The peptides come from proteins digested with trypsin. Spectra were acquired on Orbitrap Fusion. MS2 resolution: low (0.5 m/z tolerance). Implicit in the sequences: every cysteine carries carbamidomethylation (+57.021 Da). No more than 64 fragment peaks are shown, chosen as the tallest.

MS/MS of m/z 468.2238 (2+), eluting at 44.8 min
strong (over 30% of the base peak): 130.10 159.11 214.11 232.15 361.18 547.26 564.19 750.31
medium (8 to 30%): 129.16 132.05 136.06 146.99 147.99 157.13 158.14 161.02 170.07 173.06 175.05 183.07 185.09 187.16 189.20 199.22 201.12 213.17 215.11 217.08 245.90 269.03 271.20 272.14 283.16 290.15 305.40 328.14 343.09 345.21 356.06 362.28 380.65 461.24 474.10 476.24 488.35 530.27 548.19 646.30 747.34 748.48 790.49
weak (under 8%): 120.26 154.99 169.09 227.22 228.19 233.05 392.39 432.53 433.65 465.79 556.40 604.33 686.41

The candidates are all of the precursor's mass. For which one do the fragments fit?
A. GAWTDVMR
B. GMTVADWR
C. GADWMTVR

Answer: B

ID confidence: 99%
Annotation:
y1: 175.05
y2: 361.18
y3: 476.24
y4: 547.26
y5: 646.30
y6: 747.34
b2: 189.20
b3: 290.15
y1-H2O: 157.13
y2-H2O: 343.09
b3-H2O: 272.14
a2: 161.02
imm W: 159.11
y2 isotope: 362.28
y4 isotope: 548.19
y6 isotope: 748.48